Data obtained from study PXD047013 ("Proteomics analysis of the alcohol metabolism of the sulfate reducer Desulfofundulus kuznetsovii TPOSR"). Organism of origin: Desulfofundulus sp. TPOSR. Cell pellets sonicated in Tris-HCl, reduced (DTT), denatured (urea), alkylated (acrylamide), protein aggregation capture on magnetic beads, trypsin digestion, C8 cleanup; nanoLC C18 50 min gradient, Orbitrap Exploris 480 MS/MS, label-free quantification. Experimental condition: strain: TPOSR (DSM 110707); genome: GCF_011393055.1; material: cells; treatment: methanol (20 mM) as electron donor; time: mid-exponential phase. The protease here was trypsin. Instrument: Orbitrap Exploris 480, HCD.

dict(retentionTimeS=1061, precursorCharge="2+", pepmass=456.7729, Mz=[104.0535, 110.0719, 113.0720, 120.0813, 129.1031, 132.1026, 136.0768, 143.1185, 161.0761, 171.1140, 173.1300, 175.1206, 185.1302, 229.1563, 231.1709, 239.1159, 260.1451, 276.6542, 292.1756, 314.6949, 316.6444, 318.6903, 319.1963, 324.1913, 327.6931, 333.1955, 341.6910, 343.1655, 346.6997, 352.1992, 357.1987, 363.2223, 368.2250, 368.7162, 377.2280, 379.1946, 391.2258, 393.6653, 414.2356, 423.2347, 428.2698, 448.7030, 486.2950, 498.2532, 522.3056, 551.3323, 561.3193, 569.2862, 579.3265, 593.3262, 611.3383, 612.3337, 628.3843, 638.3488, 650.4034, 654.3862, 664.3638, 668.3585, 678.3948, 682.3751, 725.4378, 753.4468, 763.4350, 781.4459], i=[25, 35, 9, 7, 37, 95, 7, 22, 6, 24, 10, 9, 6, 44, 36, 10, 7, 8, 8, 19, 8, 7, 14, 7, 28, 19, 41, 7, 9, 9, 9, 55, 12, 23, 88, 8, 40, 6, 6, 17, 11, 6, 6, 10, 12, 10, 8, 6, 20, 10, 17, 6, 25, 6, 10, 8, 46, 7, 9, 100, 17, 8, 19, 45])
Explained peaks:
104.0535  immonium M
110.0719  immonium H
132.1026  y1
143.1185  int AV-CO
171.1140  int AV
185.1302  int LA
231.1709  y2
239.1159  int HT
260.1451  b2
341.6910  b6 2+
352.1992  int HTL
379.1946  b3-H2O
391.2258  b7 2+
423.2347  int HTLA
498.2532  b4
593.3262  b5-H2O
611.3383  b5
664.3638  b6-H2O
682.3751  b6
753.4468  a7
763.4350  b7-H2O
781.4459  b7
Peptide matches:
#1 MKHTLAVL (fairly high)
PTMs: none
Explained intensity: 50%
Bond coverage: 5 of 7
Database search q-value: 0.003
Precursor neutral mass: 911.531 Da
Specificity: one end was not made by the enzyme
Stretches of unproven order: M1-K2, H3-T4